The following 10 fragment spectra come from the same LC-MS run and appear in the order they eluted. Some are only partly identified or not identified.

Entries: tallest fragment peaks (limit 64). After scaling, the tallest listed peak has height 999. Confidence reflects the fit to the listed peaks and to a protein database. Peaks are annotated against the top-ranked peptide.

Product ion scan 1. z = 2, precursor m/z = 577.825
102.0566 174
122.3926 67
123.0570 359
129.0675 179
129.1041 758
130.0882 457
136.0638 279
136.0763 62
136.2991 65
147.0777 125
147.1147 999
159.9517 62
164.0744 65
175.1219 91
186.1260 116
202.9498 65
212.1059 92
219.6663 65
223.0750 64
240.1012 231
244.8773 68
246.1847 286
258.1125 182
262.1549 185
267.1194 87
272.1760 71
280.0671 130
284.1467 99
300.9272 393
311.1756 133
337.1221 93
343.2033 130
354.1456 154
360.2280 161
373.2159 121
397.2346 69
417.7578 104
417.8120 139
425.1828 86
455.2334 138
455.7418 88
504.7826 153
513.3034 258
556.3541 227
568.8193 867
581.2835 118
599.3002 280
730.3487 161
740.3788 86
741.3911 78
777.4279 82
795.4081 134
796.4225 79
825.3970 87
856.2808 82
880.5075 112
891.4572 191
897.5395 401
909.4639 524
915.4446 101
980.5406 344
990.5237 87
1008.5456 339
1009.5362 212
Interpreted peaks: [(102.0566, "a1"), (129.1041, "y1-H2O"), (130.0882, "y1-NH3"), (147.1147, "y1"), (240.1012, "b2-H2O"), (246.1847, "y2"), (258.1125, "b2"), (311.1756, "internal-PVN"), (343.2033, "y3-NH3"), (354.1456, "b3-H2O"), (360.2280, "y3"), (425.1828, "b4-H2O"), (455.2334, "b8++"), (513.3034, "y9++"), (556.3541, "y5"), (568.8193, "parent-H2O++"), (581.2835, "b5-H2O"), (599.3002, "b5"), (880.5075, "y8-NH3"), (891.4572, "b8-H2O"), (897.5395, "y8"), (909.4639, "b8"), (980.5406, "a9"), (990.5237, "b9-H2O"), (1008.5456, "b9")]
Possible identities:
1. EQNARPVNVK, probability 0.99

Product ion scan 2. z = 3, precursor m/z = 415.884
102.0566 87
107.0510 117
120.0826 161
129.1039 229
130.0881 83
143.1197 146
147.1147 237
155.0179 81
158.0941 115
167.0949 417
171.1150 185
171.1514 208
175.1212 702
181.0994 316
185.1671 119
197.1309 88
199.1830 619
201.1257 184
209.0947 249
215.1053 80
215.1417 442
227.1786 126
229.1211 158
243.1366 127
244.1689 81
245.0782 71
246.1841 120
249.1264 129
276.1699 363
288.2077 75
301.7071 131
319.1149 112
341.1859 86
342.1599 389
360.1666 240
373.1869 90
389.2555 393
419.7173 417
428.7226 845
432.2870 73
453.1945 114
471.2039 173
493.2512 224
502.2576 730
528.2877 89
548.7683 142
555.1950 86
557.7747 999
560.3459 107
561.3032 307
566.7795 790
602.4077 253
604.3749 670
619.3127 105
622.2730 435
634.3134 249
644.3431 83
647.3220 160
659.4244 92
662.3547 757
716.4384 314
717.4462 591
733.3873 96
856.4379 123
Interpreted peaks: [(102.0566, "E immonium"), (120.0826, "F immonium"), (158.0941, "y1-NH3"), (175.1212, "y1"), (215.1417, "a2"), (243.1366, "b2"), (288.2077, "y2"), (342.1599, "internal-FH[+57.0215]"), (389.2555, "y3"), (419.7173, "y7-H2O++"), (428.7226, "y7++"), (453.1945, "internal-EFH[+57.0215]-H2O"), (471.2039, "internal-EFH[+57.0215]"), (493.2512, "y8-H2O++"), (502.2576, "y8++"), (557.7747, "y9-H2O++"), (561.3032, "y5"), (566.7795, "y9++"), (644.3431, "y6-H2O"), (662.3547, "y6"), (856.4379, "y7")]
Possible identities:
1. IEFH[+57.0215]TGDTLR, probability 0.75

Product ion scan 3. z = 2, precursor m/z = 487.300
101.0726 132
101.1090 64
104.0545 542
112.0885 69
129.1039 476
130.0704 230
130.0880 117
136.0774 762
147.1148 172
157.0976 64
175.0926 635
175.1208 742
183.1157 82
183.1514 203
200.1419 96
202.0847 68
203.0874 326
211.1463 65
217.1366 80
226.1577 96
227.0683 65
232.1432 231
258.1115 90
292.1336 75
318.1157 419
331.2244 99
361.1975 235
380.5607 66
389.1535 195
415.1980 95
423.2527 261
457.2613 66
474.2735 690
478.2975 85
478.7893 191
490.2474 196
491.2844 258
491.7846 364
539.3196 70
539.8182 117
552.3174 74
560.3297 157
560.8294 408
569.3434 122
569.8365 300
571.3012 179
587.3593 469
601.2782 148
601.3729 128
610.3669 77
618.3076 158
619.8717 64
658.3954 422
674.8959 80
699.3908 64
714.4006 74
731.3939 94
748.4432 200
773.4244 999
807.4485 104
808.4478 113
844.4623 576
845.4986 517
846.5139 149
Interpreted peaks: [(101.0726, "Q immonium"), (101.1090, "a1"), (129.1039, "y1-H2O"), (130.0880, "y1-NH3"), (147.1148, "y1"), (226.1577, "b2"), (423.2527, "y7++"), (478.2975, "parent-H2O++"), (478.7893, "parent-NH3++"), (601.3729, "y5"), (714.4006, "b6"), (748.4432, "y6"), (845.4986, "y7")]
Possible identities:
1. KPFVQNIK, probability 0.85

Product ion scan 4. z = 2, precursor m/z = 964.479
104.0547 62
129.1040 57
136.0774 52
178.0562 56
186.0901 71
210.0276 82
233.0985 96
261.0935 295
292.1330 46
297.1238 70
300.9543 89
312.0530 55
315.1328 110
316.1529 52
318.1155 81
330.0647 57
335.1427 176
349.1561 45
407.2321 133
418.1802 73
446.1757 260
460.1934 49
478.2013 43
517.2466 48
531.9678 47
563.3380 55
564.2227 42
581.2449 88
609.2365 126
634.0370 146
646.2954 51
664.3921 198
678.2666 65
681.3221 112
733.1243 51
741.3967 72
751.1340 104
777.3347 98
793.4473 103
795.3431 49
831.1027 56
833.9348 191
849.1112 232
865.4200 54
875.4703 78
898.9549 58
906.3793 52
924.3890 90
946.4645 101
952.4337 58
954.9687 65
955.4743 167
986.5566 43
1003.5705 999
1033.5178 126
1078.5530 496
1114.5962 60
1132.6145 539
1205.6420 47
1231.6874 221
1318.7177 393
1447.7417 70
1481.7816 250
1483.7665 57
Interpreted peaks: [(104.0547, "M immonium"), (129.1040, "y1-H2O"), (136.0774, "Y immonium"), (186.0901, "internal-GQ"), (233.0985, "a2"), (261.0935, "b2"), (292.1330, "internal-QY"), (297.1238, "internal-EGQ-H2O"), (315.1328, "internal-EGQ"), (316.1529, "internal-SVE"), (318.1155, "b3"), (349.1561, "internal-GQY"), (407.2321, "y3"), (418.1802, "a4"), (446.1757, "b4"), (478.2013, "internal-EGQY"), (563.3380, "y4"), (581.2449, "a5"), (609.2365, "b5"), (664.3921, "y5"), (678.2666, "b6-H2O"), (741.3967, "y12++"), (777.3347, "b7-H2O"), (795.3431, "b7"), (833.9348, "y14++"), (906.3793, "b8-H2O"), (924.3890, "b8"), (954.9687, "parent-H2O++"), (955.4743, "parent-NH3++"), (1003.5705, "y8"), (1114.5962, "y9-H2O"), (1132.6145, "y9"), (1231.6874, "y10"), (1318.7177, "y11"), (1481.7816, "y12")]
Possible identities:
1. MEGQYSVEPIETRPYK with an M+1 precursor, probability 0.99

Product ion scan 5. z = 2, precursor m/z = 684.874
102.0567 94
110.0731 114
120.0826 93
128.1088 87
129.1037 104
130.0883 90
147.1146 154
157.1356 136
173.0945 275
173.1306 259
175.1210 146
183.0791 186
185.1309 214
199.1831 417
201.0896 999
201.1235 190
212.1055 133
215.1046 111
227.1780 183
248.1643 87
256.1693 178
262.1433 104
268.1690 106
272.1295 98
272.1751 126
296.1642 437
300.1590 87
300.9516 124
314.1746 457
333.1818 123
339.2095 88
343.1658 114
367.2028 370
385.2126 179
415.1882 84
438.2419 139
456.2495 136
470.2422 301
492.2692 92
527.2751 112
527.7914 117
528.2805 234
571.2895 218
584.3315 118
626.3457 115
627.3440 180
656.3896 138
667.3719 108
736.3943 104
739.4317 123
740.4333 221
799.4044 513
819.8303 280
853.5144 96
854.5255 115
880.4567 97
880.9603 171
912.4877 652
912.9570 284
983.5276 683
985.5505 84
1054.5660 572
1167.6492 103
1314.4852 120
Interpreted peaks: [(102.0567, "a1"), (110.0731, "H immonium"), (129.1037, "y1-H2O"), (130.0883, "y1-NH3"), (147.1146, "y1"), (157.1356, "internal-AL-CO"), (173.0945, "a2"), (183.0791, "b2-H2O"), (185.1309, "internal-AL"), (201.0896, "b2"), (256.1693, "internal-ALA"), (262.1433, "y2"), (296.1642, "b3-H2O"), (300.1590, "internal-ALD"), (314.1746, "b3"), (333.1818, "y3"), (367.2028, "b4-H2O"), (385.2126, "b4"), (438.2419, "b5-H2O"), (456.2495, "b5"), (470.2422, "y4"), (492.2692, "y9++"), (527.7914, "y10++"), (571.2895, "y5"), (584.3315, "y11++"), (799.4044, "y7"), (912.4877, "y8"), (983.5276, "y9"), (1054.5660, "y10"), (1167.6492, "y11")]
Possible identities:
1. EALAALDLTHADK with an M+1 precursor, probability 0.99

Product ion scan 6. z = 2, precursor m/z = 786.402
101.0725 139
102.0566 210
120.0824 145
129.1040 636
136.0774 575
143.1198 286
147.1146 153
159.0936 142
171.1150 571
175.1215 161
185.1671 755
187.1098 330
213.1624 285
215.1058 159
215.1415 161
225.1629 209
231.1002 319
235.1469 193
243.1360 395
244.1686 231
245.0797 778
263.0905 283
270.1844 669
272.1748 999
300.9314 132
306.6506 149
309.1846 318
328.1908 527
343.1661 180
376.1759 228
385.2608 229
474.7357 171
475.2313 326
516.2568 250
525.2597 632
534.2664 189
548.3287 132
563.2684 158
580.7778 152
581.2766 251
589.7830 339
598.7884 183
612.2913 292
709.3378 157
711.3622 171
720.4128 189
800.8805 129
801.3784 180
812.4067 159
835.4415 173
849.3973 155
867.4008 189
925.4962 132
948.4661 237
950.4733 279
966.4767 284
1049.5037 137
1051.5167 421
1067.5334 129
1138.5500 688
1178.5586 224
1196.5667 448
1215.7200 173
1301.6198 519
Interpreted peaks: [(136.0774, "Y immonium"), (143.1198, "a2"), (171.1150, "b2"), (175.1215, "y1"), (270.1844, "b3"), (272.1748, "y2"), (385.2608, "y3"), (548.3287, "y4"), (720.4128, "y6"), (835.4415, "y7"), (950.4733, "y8"), (1051.5167, "y9"), (1138.5500, "y10"), (1301.6198, "y11")]
Possible identities:
1. GLVYSTDDTAYIPR with an M+1 precursor, probability 0.99

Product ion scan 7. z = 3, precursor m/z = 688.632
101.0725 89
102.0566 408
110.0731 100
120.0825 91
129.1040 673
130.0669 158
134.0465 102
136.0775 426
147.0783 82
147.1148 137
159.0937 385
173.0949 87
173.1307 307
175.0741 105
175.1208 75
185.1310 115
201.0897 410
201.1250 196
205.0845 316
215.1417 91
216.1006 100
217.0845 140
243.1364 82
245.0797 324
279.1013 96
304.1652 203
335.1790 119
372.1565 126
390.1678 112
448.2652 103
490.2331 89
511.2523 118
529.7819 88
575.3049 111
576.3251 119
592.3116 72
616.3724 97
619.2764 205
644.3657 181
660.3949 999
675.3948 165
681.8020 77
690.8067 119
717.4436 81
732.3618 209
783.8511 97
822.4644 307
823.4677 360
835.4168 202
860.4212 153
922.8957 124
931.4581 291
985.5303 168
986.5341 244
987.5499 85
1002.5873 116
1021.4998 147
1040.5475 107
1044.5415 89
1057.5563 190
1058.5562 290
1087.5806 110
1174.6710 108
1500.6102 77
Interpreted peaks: [(102.0566, "E immonium"), (110.0731, "H immonium"), (120.0825, "F immonium"), (136.0775, "Y immonium"), (159.0937, "W immonium"), (173.0949, "b3++"), (201.0897, "y2-H2O"), (217.0845, "b2"), (511.2523, "b5-H2O"), (681.8020, "b12-H2O++"), (690.8067, "b12++"), (783.8511, "b13++"), (922.8957, "b15++")]
Possible identities:
1. TDKPSGEMYHFSWYDEA with an M+1 precursor, probability 0.65

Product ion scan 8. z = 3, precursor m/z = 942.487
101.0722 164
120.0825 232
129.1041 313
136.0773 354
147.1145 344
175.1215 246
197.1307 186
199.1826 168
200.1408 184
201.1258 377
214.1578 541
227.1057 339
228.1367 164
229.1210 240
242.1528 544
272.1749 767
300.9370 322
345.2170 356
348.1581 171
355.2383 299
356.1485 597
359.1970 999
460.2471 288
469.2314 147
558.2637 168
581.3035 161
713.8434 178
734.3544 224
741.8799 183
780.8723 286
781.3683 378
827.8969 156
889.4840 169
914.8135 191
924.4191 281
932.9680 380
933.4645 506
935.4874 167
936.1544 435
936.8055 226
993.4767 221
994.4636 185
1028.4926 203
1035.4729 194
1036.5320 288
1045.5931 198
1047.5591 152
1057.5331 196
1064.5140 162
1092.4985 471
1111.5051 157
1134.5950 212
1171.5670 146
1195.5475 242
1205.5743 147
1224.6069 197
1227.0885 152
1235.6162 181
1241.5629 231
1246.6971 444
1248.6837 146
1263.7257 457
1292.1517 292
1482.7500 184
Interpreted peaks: [(101.0722, "a1"), (129.1041, "y1-H2O"), (147.1145, "y1"), (214.1578, "a2"), (242.1528, "b2"), (355.2383, "b3"), (356.1485, "internal-PEE"), (359.1970, "y3"), (460.2471, "y4"), (469.2314, "internal-LPEE"), (581.3035, "b5-NH3"), (780.8723, "y14++"), (781.3683, "y14++ M+1"), (936.1544, "parent-NH3+++"), (1028.4926, "y18++"), (1035.4729, "y9"), (1092.4985, "y10"), (1205.5743, "y11"), (1224.6069, "b22-NH3++"), (1246.6971, "b11-NH3"), (1263.7257, "b11")]
Possible identities:
1. QLLQDLGREPLPEEIGAEM[+15.9949]DLTPDK with an M+2 precursor, probability 0.85

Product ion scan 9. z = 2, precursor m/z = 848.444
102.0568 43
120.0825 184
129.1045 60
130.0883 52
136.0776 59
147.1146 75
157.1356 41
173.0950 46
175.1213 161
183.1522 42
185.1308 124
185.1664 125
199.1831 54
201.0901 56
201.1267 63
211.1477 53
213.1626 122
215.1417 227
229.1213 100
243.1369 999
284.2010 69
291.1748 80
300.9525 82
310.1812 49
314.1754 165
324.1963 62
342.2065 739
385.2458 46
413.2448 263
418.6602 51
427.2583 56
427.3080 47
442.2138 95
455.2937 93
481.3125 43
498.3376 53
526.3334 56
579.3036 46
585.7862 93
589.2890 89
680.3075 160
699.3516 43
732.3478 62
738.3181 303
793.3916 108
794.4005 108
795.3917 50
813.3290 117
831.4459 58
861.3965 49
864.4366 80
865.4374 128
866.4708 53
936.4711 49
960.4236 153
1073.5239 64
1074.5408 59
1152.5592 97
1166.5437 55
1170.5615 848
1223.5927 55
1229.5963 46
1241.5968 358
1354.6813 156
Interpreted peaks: [(102.0568, "E immonium"), (120.0825, "F immonium"), (129.1045, "y1-H2O"), (130.0883, "y1-NH3"), (136.0776, "Y immonium"), (147.1146, "y1"), (157.1356, "internal-IA-CO"), (183.1522, "internal-PL-CO"), (185.1308, "internal-IA"), (185.1664, "internal-VI-CO"), (201.1267, "internal-EV-CO"), (211.1477, "internal-PL"), (213.1626, "internal-VI"), (215.1417, "a2"), (229.1213, "internal-EV"), (243.1369, "b2"), (284.2010, "internal-VIA"), (310.1812, "y2"), (324.1963, "b3-H2O"), (342.2065, "b3"), (413.2448, "internal-EVIA"), (455.2937, "b4"), (498.3376, "a5"), (526.3334, "b5"), (585.7862, "y9++"), (732.3478, "internal-PLFGW[+15.9949]D"), (738.3181, "y5-H2O"), (960.4236, "y7"), (1152.5592, "y9-H2O"), (1170.5615, "y9"), (1223.5927, "y10-H2O"), (1241.5968, "y10"), (1354.6813, "y11")]
Possible identities:
1. LEVIAPLFGW[+15.9949]DEYK, probability 0.70

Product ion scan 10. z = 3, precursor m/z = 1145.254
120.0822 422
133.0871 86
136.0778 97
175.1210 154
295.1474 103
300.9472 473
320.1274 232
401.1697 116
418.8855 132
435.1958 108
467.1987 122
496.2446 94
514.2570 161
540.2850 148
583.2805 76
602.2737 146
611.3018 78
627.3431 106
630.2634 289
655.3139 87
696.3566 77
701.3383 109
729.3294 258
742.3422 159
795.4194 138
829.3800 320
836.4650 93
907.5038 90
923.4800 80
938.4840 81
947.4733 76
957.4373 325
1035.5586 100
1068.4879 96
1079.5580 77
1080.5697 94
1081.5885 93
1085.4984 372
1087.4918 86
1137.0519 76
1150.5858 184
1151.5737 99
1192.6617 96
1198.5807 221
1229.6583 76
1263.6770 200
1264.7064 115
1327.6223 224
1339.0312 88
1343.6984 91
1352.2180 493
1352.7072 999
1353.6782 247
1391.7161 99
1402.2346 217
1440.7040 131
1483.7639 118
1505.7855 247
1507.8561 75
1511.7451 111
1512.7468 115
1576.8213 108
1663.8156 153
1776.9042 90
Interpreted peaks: [(120.0822, "F immonium"), (136.0778, "Y immonium"), (175.1210, "y1"), (320.1274, "b3"), (467.1987, "b4"), (540.2850, "y4"), (611.3018, "internal-PAGTFH"), (630.2634, "b5"), (655.3139, "y5"), (701.3383, "a6"), (729.3294, "b6"), (742.3422, "y6"), (829.3800, "y7"), (957.4373, "y8"), (1068.4879, "y9-NH3"), (1085.4984, "y9"), (1198.5807, "y10"), (1229.6583, "b24-NH3++"), (1327.6223, "y11"), (1343.6984, "y26-NH3++"), (1352.2180, "y26++"), (1440.7040, "y12"), (1511.7451, "y13"), (1512.7468, "y13 M+1")]
Possible identities:
1. GDFFYVPAGTFHALGAGVLALEIQQSSDTTYR with an M+2 precursor, probability 0.90

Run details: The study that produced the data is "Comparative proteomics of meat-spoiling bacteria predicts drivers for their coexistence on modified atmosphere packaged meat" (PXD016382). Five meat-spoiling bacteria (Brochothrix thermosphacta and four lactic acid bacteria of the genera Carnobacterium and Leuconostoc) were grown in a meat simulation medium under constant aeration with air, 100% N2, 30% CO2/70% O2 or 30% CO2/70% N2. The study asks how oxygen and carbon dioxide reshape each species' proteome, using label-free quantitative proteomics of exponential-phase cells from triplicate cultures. Experimental condition: material: bacterial cells; medium: meat simulation medium; time: exponential growth phase. Digested with trypsin. The measurements used Q Exactive HF-X as the mass spectrometer and HCD for fragmentation.